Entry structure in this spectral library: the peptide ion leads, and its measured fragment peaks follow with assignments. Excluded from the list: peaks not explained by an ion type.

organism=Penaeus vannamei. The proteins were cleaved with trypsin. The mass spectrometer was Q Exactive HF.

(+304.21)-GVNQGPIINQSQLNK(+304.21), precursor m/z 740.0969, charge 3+
101.071 16 imm Q
305.210 35 intact tag
362.230 39 b1
451.316 56 y1
461.301 37 b2
565.359 67 y2
575.346 28 b3
678.444 44 y3
703.403 40 b4
760.423 100 b5
806.503 16 y4
942.565 27 a7
970.561 69 b7
1083.645 31 b8
1135.634 14 y7
How sure: 99%

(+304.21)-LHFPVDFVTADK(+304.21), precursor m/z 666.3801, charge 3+
110.071 46 imm H
278.179 50 b2²⁺
305.209 28 intact tag
312.154 48 internal PVD
351.714 34 b3²⁺
418.293 72 b1
451.315 57 y1
459.222 22 internal FPVD
507.287 100 b6²⁺
527.358 18 a2
555.353 60 b2
566.344 33 y2
580.821 15 b7²⁺
637.379 29 y3
674.427 18 a3
702.422 50 b3
738.427 50 y4
How sure: 99%

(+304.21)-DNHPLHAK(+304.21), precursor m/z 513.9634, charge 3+
110.071 100 imm H
305.208 38 intact tag
330.209 35 y3²⁺
336.171 15 b3²⁺
420.234 23 b1
451.314 38 y1
522.353 36 y2
534.279 28 b2
643.336 18 a3
659.405 22 y3
671.341 31 b3
How sure: 99%